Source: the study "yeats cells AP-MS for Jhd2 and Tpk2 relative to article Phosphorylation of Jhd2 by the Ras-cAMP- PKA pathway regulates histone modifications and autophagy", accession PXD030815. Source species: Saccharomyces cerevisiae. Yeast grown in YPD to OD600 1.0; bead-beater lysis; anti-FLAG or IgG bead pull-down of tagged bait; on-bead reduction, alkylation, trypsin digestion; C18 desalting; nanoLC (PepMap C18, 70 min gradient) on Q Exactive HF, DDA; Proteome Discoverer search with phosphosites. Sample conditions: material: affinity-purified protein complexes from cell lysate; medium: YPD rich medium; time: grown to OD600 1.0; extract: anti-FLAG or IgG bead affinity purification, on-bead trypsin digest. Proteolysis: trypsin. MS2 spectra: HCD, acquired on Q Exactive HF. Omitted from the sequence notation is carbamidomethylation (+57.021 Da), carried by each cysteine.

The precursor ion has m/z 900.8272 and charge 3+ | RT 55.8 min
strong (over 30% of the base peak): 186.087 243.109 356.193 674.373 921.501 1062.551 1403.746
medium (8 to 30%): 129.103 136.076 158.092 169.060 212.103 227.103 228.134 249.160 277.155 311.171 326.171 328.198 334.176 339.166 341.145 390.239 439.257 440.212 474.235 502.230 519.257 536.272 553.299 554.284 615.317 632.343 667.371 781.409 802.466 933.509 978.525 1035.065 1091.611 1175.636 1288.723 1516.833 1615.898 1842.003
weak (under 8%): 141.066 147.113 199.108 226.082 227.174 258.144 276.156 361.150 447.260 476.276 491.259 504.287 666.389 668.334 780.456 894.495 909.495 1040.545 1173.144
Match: NAGLYILNPEVIDLIEMKPTSIEK
Match confidence: 90%
Mods: none; Elemental formula: C122H202N28O38S; Precursor mass error: +5.3 ppm; Share of listed intensity explained: 90%; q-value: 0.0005; From protein: Mannose-1-phosphate guanyltransferase (PSA1, P41940); Measured neutral mass: 2699.460 Da; Cleavage: one end was not made by the enzyme
What each peak is: y1 (147.113); y2 (276.156); y4 (476.276); y6 (674.373); y7 (802.466); y8 (933.509); y9 (1062.551); y10 (1175.636); y11 (1288.723); y12 (1403.746); y13 (1516.833); y14 (1615.898); y16 (1842.003); y16++ (921.501); y17++ (978.525); y18++ (1035.065); y19++ (1091.611); y20++ (1173.144); b2 (186.087); b3 (243.109); b4 (356.193); b5 (519.257); b6 (632.343); y1-H2O (129.103); y2-H2O (258.144); b2-NH3 (169.060); b3-NH3 (226.082); b4-NH3 (339.166); b5-NH3 (502.230); b6-NH3 (615.317); a2 (158.092); a4 (328.198); a5 (491.259); internal PT (199.108); internal NP (212.103); internal PE (227.103); internal IL (227.174); internal LN (228.134); internal LY-CO (249.160); internal LY (277.155); internal PEV (326.171); internal GLY (334.176); internal NPE (341.145); internal LYI (390.239); internal PEVI (439.257); internal NPEV (440.212); internal GLYI (447.260); internal PEVID (554.284); internal PEVIDL (667.371); Y immonium (136.076)